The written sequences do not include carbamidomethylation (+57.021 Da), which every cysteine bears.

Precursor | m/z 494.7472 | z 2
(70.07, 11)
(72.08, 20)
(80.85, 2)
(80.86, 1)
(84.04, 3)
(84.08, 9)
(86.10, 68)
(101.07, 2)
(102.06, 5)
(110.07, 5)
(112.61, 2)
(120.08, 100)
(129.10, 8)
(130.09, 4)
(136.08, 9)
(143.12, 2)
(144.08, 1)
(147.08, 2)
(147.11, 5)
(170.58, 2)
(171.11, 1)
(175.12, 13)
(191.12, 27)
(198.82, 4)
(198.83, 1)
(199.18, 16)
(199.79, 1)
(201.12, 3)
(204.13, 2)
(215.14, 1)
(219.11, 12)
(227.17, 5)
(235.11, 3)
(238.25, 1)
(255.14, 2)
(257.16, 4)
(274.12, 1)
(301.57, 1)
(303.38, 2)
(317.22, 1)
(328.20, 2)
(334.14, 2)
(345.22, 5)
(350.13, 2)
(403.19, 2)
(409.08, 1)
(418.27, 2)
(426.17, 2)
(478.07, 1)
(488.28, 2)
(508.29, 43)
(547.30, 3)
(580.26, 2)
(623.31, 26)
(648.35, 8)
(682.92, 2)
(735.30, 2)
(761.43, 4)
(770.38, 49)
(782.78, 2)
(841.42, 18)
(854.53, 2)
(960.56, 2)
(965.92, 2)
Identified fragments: 72.08 (immonium V), 120.08 (immonium F), 136.08 (immonium Y), 143.12 (internal-AV-CO), 171.11 (internal-AV), 175.12 (y1), 191.12 (a2), 219.11 (b2), 235.11 (internal-YA), 257.16 (y2-NH3), 328.20 (y3-NH3), 334.14 (internal-AFD), 345.22 (y3), 350.13 (internal-DYA), 426.17 (internal-FDY), 508.29 (y4), 623.31 (y5), 770.38 (y6), 841.42 (y7)
Candidate peptides: {"FAFDYAVR": "99%"}
Molecular formula: C48H65N11O12; Matched intensity: 62%; Backbone bonds with an ion: 6 of 7; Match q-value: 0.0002; Precursor neutral mass: 987.480 Da; Residues whose order the peaks leave open: A6-V7

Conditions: The sample originates from Schistosoma mansoni. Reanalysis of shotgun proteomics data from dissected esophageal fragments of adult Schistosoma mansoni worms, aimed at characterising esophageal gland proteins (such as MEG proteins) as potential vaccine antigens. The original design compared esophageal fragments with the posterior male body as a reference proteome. Digestion protease: trypsin. Which instrument? Q Exactive HF.